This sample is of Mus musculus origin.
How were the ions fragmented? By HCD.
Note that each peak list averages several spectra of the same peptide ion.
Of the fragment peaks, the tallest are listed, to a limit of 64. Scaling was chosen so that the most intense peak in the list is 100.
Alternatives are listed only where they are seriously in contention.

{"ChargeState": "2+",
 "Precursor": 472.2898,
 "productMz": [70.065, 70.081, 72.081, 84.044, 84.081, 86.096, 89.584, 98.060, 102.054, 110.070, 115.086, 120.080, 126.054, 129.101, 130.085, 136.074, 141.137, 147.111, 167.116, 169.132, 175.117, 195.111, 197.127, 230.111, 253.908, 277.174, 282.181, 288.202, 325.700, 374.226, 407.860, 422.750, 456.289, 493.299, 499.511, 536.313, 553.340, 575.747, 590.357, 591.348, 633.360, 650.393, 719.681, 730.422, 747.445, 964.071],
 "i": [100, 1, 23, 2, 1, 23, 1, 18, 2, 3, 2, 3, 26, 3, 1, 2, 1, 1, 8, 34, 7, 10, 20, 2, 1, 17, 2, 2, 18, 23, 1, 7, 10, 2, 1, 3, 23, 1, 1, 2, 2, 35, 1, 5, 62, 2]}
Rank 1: VPPPPPALR - likely or VPPPPPIAR - long shot
More than one peptide fits the precursor and some of the fragments.
Peak annotations, taking the likeliest candidate:
ion	m/z
y1	175.12
y2	288.20
y4	456.29
y5	553.34
y5^2	277.17
y6	650.39
y6^2	325.70
y7	747.45
y7^2	374.23
y8^2	422.75
b2	197.13
y5-NH3	536.31
y6-NH3	633.36
y7-NH3	730.42
a2	169.13
PP-CO internal	167.12
PP internal	195.11
PAL internal	282.18
imm P	70.07
imm V	72.08
imm L/I	86.10